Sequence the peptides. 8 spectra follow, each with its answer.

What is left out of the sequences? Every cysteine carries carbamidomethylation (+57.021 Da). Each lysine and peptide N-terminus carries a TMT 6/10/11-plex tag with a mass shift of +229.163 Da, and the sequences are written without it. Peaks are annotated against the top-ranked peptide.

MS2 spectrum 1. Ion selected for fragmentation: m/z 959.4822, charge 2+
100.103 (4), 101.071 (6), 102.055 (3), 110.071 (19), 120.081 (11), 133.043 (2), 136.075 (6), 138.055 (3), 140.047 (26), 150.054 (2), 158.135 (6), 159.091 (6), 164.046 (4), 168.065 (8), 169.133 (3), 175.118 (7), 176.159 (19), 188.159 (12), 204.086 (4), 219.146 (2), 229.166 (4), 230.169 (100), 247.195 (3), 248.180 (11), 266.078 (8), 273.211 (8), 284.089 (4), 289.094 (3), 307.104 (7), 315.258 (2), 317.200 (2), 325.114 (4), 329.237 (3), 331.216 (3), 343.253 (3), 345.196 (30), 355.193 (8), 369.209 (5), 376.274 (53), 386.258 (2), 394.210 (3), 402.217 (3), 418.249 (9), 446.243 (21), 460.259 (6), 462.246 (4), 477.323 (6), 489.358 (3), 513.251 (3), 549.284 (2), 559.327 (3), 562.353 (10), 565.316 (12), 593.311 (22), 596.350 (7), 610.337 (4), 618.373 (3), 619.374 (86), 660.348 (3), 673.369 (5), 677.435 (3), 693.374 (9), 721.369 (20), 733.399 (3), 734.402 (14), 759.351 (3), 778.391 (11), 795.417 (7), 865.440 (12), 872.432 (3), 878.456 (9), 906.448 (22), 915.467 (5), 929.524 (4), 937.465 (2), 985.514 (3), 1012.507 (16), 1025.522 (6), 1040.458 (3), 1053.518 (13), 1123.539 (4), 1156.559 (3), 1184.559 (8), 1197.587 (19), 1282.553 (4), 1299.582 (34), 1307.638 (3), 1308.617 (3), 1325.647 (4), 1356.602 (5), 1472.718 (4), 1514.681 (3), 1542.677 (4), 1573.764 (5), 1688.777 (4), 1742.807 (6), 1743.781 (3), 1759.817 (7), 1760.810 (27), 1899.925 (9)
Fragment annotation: {"101.071": "Q immonium", "120.081": "F immonium", "159.091": "W immonium", "230.169": "whole tag", "317.200": "a1", "345.196": "b1", "376.274": "y1", "418.249": "a2", "446.243": "b2", "562.353": "y2", "565.316": "a3", "593.311": "b3", "619.374": "y3", "693.374": "a4", "721.369": "b4", "734.402": "y4", "778.391": "b5", "865.440": "y5", "878.456": "a6", "906.448": "b6", "1012.507": "y6", "1025.522": "a7", "1053.518": "b7", "1123.539": "y7-NH3", "1156.559": "a8", "1184.559": "b8", "1197.587": "y8", "1282.553": "b9-NH3", "1299.582": "b9", "1307.638": "y9-H2O", "1308.617": "y9-NH3", "1325.647": "y9", "1356.602": "b10", "1472.718": "y10", "1514.681": "a11", "1542.677": "b11", "1573.764": "y11"}
Peptide call: DTFQGQFMDGWK, very high
Calculated monoisotopic mass: 1916.9497 Da
Backbone bonds with an ion: 11 of 11
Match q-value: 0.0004
Protein match: FACT complex subunit (NEMVEDRAFT_v1g247576, A7SV15)
Taxon: Nematostella vectensis
Measured neutral mass: 1916.950 Da

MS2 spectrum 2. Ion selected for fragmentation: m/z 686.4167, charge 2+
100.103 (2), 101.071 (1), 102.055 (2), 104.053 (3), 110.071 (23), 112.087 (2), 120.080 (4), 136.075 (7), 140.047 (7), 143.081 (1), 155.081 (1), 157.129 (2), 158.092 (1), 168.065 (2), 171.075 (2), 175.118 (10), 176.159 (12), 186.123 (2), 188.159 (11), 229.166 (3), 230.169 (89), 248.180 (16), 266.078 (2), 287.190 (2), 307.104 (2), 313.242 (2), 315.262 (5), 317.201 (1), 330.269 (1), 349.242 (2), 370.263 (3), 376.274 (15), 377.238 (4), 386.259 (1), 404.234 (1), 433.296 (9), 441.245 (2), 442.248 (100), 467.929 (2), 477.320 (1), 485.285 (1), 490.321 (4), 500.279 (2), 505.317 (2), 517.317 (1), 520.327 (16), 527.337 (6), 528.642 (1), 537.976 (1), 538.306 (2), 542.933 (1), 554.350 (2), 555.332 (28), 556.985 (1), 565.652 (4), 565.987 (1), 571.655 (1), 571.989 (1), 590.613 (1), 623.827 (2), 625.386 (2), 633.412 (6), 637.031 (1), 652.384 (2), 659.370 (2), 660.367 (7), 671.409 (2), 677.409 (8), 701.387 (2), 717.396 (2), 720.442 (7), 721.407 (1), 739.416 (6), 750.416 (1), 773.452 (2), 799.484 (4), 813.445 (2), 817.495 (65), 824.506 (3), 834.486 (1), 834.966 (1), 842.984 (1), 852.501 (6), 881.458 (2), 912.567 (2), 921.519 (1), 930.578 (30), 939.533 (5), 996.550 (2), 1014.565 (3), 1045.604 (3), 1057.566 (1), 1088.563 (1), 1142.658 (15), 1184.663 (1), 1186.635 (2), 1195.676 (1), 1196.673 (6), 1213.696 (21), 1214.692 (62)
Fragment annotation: {"230.169": "whole tag", "376.274": "y1", "433.296": "y2", "442.248": "b2", "520.327": "y3", "527.337": "a3", "555.332": "b3", "633.412": "y4", "652.384": "b4", "677.409": "precursor-H2O^2", "720.442": "y5", "721.407": "b5-H2O", "739.416": "b5", "799.484": "y6-H2O", "817.495": "y6", "824.506": "a6", "834.486": "b6-H2O", "852.501": "b6", "912.567": "y7-H2O", "921.519": "b7-H2O", "930.578": "y7", "939.533": "b7", "996.550": "b8", "1045.604": "y8"}
Peptide call: PDLPSLSGK, very high
Calculated monoisotopic mass: 1370.8175 Da
Backbone bonds with an ion: 8 of 8
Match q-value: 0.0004
Protein match: Dehydrogenase/reductase SDR family member 1 (NEMVEDRAFT_v1g172704, A7SP30)
Taxon: Nematostella vectensis
Measured neutral mass: 1370.819 Da

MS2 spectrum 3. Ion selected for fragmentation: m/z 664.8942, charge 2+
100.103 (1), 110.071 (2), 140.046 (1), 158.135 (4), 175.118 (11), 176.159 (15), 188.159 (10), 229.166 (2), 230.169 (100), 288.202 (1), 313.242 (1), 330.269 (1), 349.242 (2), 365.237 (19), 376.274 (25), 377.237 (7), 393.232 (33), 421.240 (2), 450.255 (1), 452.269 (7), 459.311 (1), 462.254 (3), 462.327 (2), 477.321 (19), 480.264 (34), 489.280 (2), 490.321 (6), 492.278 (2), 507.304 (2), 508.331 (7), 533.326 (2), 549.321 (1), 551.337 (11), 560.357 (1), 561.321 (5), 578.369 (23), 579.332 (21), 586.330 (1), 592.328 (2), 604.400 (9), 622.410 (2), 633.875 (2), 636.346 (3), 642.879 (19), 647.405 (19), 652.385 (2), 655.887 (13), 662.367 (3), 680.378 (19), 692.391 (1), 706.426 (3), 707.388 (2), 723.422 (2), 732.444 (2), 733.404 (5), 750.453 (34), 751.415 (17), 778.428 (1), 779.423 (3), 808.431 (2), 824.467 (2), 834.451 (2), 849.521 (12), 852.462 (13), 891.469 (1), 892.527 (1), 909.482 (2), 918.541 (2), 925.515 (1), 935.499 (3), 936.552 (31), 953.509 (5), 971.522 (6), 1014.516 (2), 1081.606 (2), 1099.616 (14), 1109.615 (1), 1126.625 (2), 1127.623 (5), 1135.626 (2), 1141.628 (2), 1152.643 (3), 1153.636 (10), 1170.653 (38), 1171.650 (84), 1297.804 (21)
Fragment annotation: {"230.169": "whole tag", "365.237": "a1", "376.274": "y1", "393.232": "b1", "452.269": "a2", "459.311": "y2-H2O", "462.254": "b2-H2O", "477.321": "y2", "480.264": "b2", "551.337": "a3", "560.357": "y3-H2O", "561.321": "b3-H2O", "578.369": "y3", "579.332": "b3", "652.385": "a4", "655.887": "precursor-H2O^2", "662.367": "b4-H2O", "680.378": "b4", "723.422": "a5", "732.444": "y5-H2O", "733.404": "b5-H2O", "750.453": "y5", "751.415": "b5", "824.467": "a6", "834.451": "b6-H2O", "849.521": "y6", "852.462": "b6", "918.541": "y7-H2O", "925.515": "a7", "935.499": "b7-H2O", "936.552": "y7", "953.509": "b7"}
Peptide call: YSVTATTK, very high
Calculated monoisotopic mass: 1327.7753 Da
Backbone bonds with an ion: 7 of 7
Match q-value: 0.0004
Protein match: VWFA domain-containing protein (NEMVEDRAFT_v1g207953, A7S7E3)
Taxon: Nematostella vectensis
Measured neutral mass: 1327.774 Da

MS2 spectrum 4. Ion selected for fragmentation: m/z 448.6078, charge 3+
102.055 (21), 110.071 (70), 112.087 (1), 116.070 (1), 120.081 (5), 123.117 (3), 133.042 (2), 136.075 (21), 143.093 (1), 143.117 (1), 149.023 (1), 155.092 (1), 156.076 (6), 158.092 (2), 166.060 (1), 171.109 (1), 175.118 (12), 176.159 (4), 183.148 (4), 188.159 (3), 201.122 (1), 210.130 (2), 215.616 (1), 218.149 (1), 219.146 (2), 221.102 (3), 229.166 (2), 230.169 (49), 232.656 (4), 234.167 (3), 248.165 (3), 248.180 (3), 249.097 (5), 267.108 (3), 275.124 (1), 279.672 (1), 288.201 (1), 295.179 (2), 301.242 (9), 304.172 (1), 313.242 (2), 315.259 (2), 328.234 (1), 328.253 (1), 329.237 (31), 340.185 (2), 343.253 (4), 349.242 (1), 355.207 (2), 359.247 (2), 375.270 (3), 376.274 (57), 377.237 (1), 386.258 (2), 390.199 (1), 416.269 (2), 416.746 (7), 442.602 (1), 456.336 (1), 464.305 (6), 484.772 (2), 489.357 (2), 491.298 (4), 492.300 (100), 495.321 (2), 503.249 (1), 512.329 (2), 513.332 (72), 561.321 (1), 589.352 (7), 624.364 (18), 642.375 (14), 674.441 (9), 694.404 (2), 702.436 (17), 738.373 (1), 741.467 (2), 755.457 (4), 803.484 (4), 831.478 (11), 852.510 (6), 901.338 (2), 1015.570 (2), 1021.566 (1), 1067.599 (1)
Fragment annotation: {"102.055": "E immonium", "110.071": "H immonium", "136.075": "Y immonium", "230.169": "whole tag", "249.097": "internal-EH-H2O", "267.108": "internal-EH", "301.242": "a1", "329.237": "b1", "340.185": "internal-PLE", "359.247": "y1-NH3", "376.274": "y1", "442.602": "precursor-H2O^3", "464.305": "a2", "484.772": "b6^2", "492.300": "b2", "495.321": "y2-H2O", "503.249": "internal-YPLE", "513.332": "y2", "589.352": "b3", "624.364": "y3-H2O", "642.375": "y3", "674.441": "a4", "702.436": "b4", "755.457": "y4", "803.484": "a5", "831.478": "b5", "852.510": "y5", "1015.570": "y6"}
Peptide call: VYPLEHK, very high
Calculated monoisotopic mass: 1342.8015 Da
Backbone bonds with an ion: 6 of 6
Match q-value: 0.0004
Protein match: Protein-glucosylgalactosylhydroxylysine glucosidase (NEMVEDRAFT_v1g245466, A7SIA7)
Taxon: Nematostella vectensis
Measured neutral mass: 1342.802 Da

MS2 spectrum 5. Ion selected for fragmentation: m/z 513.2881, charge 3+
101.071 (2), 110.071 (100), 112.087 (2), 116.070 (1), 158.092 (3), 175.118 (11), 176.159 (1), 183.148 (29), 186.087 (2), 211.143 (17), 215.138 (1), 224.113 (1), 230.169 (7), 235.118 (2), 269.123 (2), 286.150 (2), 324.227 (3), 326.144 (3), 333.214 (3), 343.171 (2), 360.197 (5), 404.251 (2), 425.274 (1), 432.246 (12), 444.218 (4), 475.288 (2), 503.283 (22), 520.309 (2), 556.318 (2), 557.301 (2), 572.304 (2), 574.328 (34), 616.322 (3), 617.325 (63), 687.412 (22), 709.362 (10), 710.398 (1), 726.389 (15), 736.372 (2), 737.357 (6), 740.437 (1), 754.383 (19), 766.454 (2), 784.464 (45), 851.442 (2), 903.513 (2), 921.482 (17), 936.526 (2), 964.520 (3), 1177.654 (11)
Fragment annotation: {"101.071": "Q immonium", "110.071": "H immonium", "112.087": "R-NH3 immonium", "158.092": "y1-NH3", "175.118": "y1", "183.148": "internal-PL-CO", "186.087": "internal-AN", "211.143": "internal-PL", "215.138": "internal-LT", "230.169": "whole tag", "235.118": "internal-HP", "286.150": "y2-NH3", "324.227": "internal-PLL", "333.214": "a1", "343.171": "y3-NH3", "360.197": "y3", "404.251": "a2", "425.274": "internal-PLLT", "432.246": "b2", "444.218": "y4-NH3", "475.288": "a3", "503.283": "b3", "556.318": "y5-H2O", "557.301": "y5-NH3", "574.328": "y5", "617.325": "b4", "687.412": "y6", "726.389": "a5", "736.372": "b5-H2O", "737.357": "b5-NH3", "754.383": "b5", "766.454": "y7-H2O", "784.464": "y7", "851.442": "b6", "903.513": "y8-H2O", "936.526": "a7", "964.520": "b7"}
Peptide call: MAANHPLLTGQR, very high
Calculated monoisotopic mass: 1536.8398 Da
Backbone bonds with an ion: 8 of 11
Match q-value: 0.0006
Protein match: H(+)-transporting two-sector ATPase (NEMVEDRAFT_v1g246966, A7SRN1)
Taxon: Nematostella vectensis
Measured neutral mass: 1536.842 Da

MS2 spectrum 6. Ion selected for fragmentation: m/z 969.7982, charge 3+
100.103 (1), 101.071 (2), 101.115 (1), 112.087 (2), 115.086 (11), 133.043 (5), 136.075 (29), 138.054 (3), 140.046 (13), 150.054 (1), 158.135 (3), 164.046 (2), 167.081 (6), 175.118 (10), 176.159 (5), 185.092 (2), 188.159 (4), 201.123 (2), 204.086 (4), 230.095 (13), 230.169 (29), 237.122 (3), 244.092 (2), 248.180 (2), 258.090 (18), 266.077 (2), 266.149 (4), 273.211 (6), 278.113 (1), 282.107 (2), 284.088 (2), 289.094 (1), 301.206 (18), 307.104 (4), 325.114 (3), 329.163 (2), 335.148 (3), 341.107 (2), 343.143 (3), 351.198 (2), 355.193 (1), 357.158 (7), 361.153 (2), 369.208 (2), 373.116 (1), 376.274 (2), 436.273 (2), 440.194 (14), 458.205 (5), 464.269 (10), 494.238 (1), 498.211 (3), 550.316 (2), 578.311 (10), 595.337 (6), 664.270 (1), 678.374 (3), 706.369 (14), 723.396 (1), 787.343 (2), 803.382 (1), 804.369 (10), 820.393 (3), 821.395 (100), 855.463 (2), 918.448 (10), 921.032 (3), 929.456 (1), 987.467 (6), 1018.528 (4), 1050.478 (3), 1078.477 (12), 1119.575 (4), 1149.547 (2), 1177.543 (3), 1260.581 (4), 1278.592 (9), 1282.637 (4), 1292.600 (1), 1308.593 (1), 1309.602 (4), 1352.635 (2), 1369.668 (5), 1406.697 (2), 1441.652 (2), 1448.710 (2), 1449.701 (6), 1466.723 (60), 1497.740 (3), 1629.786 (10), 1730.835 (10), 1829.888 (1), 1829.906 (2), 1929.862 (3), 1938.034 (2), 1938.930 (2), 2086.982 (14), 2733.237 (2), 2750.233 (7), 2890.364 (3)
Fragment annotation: {"101.071": "Q immonium", "112.087": "R-NH3 immonium", "133.043": "C(cam) immonium", "136.075": "Y immonium", "167.081": "internal-PS-H2O", "175.118": "y1", "185.092": "internal-PS", "201.123": "internal-VT", "230.095": "internal-PC-CO", "230.169": "whole tag", "244.092": "internal-QD", "258.090": "internal-PC", "273.211": "a1", "278.113": "internal-YN", "301.206": "b1", "335.148": "y2", "343.143": "internal-CVT-H2O", "357.158": "internal-PCV", "361.153": "internal-CVT", "373.116": "internal-DPC", "436.273": "a2", "458.205": "internal-PCVT", "464.269": "b2", "498.211": "y3", "550.316": "a3", "578.311": "b3", "678.374": "a4", "706.369": "b4", "803.382": "b5-H2O", "804.369": "b5-NH3", "821.395": "b5", "855.463": "y4", "918.448": "b6", "1018.528": "y5", "1050.478": "a7", "1078.477": "b7", "1119.575": "y6", "1149.547": "a8", "1177.543": "b8", "1260.581": "b9-H2O", "1278.592": "b9", "1282.637": "y7", "1352.635": "y8-NH3", "1369.668": "y8", "1441.652": "b10", "1448.710": "y9-H2O", "1449.701": "y9-NH3", "1466.723": "y9", "1629.786": "y10", "1730.835": "y11", "1829.906": "y12", "2086.982": "y14", "2733.237": "b18"}
Peptide call: AYNQDPCVTYPSYTYKYCR, very high
Calculated monoisotopic mass: 2906.3773 Da
Backbone bonds with an ion: 18 of 18
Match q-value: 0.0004
Protein match: ShKT domain-containing protein (NEMVEDRAFT_v1g241092, A7RW24)
Taxon: Nematostella vectensis
Measured neutral mass: 2906.373 Da

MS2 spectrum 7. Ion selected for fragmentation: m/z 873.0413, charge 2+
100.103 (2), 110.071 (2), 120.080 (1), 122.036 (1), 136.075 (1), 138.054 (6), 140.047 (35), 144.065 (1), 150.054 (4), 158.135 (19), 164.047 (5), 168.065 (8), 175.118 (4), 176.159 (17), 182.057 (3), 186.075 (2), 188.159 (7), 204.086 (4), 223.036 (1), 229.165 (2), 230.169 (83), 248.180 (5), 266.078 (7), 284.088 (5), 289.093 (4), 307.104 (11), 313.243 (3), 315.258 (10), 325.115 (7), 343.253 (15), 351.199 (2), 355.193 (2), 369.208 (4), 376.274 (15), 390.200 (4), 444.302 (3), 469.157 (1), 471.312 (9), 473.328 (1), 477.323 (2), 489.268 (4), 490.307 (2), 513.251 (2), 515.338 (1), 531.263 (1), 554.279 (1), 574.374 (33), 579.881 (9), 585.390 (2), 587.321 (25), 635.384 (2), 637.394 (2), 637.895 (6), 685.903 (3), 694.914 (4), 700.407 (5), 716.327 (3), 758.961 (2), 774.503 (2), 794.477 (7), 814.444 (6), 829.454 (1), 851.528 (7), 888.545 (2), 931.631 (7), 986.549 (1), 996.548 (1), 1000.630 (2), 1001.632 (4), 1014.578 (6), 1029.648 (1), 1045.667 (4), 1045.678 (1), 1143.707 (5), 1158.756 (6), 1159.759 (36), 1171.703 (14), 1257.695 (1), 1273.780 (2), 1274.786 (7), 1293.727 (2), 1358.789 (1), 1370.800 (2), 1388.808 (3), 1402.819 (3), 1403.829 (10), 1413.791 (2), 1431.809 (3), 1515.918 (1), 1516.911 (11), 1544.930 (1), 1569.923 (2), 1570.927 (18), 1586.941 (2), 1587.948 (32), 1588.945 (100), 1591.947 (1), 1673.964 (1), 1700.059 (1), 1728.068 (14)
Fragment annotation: {"230.169": "whole tag", "315.258": "a1", "343.253": "b1", "376.274": "y1", "444.302": "a2", "477.323": "y2", "574.374": "y3", "579.881": "y6^2", "585.390": "internal-LNK", "587.321": "b3", "637.394": "y7^2", "700.407": "b4", "814.444": "b5", "931.631": "y4", "1045.678": "y5", "1143.707": "a6", "1158.756": "y6", "1171.703": "b6", "1273.780": "y7", "1402.819": "y8"}
Peptide call: IEDLNKPTK, very high
Calculated monoisotopic mass: 1744.0703 Da
Backbone bonds with an ion: 8 of 8
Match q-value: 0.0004
Protein match: Succinate dehydrogenase [ubiquinone] iron-sulfur subunit, mitochondrial (NEMVEDRAFT_v1g181975, A7RU24)
Taxon: Nematostella vectensis
Measured neutral mass: 1744.068 Da

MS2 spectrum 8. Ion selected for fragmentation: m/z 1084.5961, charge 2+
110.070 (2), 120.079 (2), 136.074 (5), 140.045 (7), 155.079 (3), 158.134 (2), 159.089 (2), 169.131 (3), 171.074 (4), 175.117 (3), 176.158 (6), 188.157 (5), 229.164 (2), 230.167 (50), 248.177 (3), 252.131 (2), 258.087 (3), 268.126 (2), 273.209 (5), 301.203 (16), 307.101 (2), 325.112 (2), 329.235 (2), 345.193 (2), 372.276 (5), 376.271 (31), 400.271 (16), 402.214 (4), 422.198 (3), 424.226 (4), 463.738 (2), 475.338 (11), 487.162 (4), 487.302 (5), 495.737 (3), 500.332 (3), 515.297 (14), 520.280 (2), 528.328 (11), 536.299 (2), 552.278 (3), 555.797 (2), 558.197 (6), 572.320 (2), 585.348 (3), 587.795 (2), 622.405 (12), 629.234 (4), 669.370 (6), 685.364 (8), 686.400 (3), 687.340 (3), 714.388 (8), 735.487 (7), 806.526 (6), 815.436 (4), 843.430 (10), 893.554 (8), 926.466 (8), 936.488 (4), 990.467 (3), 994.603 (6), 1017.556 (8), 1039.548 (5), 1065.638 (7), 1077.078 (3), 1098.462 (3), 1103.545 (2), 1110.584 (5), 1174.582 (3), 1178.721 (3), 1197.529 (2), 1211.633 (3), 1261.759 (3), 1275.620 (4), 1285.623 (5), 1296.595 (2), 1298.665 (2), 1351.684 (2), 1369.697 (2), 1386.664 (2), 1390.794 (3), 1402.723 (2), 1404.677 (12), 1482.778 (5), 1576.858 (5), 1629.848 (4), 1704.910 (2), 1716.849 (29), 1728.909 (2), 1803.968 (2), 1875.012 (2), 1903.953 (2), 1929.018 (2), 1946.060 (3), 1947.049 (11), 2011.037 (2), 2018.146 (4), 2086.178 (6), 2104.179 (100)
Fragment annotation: {"120.079": "F immonium", "230.167": "whole tag", "273.209": "a1", "301.203": "b1", "372.276": "a2", "376.271": "y1", "400.271": "b2", "475.338": "y2", "500.332": "a3", "528.328": "b3", "585.348": "b4", "622.405": "y3", "686.400": "a5", "714.388": "b5", "735.487": "y4", "806.526": "y5", "815.436": "a6", "843.430": "b6", "893.554": "y6", "926.466": "b7-CH4SO", "990.467": "b7", "994.603": "y7", "1039.548": "b8-CH4SO", "1065.638": "y8", "1103.545": "b8", "1110.584": "b9-CH4SO", "1174.582": "b9", "1178.721": "y9", "1211.633": "b10-CH4SO", "1261.759": "y10-CH4SO", "1275.620": "b10", "1298.665": "b11-CH4SO", "1369.697": "b12-CH4SO", "1390.794": "y11-CH4SO", "1482.778": "b13-CH4SO", "1576.858": "y13-CH4SO", "1629.848": "b14-CH4SO", "1704.910": "y14-CH4SO", "1728.909": "b15-CH4SO"}
Peptide call: AVQGEEM[Oxidation]LATSALFVK, very high
Calculated monoisotopic mass: 2167.1964 Da
Backbone bonds with an ion: 15 of 15
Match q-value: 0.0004
Protein match: Uncharacterized protein (NEMVEDRAFT_v1g247335, A7STM9)
Taxon: Nematostella vectensis
Measured neutral mass: 2167.178 Da

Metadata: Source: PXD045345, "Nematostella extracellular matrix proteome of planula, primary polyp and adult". Organism(s): Nematostella vectensis. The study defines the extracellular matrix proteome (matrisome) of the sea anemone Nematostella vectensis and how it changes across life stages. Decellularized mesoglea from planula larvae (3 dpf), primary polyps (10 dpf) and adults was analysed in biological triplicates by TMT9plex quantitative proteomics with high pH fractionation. Proteolytic enzyme: trypsin. Data acquired on Q Exactive.